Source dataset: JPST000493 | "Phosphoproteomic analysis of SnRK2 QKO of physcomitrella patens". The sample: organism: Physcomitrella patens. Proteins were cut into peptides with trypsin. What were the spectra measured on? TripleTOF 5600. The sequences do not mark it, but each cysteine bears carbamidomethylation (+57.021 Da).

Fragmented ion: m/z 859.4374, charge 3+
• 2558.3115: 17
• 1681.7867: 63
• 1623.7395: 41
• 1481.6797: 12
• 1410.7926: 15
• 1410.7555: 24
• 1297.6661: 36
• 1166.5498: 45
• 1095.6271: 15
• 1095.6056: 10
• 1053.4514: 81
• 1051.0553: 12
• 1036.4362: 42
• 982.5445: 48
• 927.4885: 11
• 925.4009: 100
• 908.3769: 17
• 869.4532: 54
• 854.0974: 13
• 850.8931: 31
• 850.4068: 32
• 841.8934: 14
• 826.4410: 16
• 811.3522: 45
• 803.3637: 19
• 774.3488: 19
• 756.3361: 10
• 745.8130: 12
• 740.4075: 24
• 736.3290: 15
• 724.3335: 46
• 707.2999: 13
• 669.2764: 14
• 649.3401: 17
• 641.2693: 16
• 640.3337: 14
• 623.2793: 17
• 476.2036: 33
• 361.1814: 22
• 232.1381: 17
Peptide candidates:
#1 KNVNNAVEILSDILQNSTFDEGR, 0.99
Explained intensity: 68%; Bonds covered: 14 of 22; Precursor neutral mass: 2575.290 Da; Residues the ladder does not order: K1-V7, S11-D12, G22-R23
Assigned peaks:
• 2558.3115: 17 <?>
• 1681.7867: 63 <?>
• 1623.7395: 41 <?>
• 1481.6797: 12 <y13>
• 1410.7926: 15 <?>
• 1410.7555: 24 <b13>
• 1297.6661: 36 <b12>
• 1166.5498: 45 <y10>
• 1095.6271: 15 <?>
• 1095.6056: 10 <b10>
• 1053.4514: 81 <y9>
• 1051.0553: 12 <b19++>
• 1036.4362: 42 <y9-NH3>
• 982.5445: 48 <b9>
• 927.4885: 11 <?>
• 925.4009: 100 <y8>
• 908.3769: 17 <y8-NH3>
• 869.4532: 54 <b8>
• 854.0974: 13 <?>
• 850.8931: 31 <?>
• 850.4068: 32 <?>
• 841.8934: 14 <?>
• 826.4410: 16 <b15++>
• 811.3522: 45 <y7>
• 803.3637: 19 <?>
• 774.3488: 19 <?>
• 756.3361: 10 <?>
• 745.8130: 12 <?>
• 740.4075: 24 <b7>
• 736.3290: 15 <?>
• 724.3335: 46 <y6>
• 707.2999: 13 <y6-NH3>
• 669.2764: 14 <?>
• 649.3401: 17 <b12++>
• 641.2693: 16 <?>
• 640.3337: 14 <b12-H2O++>
• 623.2793: 17 <y5>
• 476.2036: 33 <y4>
• 361.1814: 22 <y3>
• 232.1381: 17 <y2>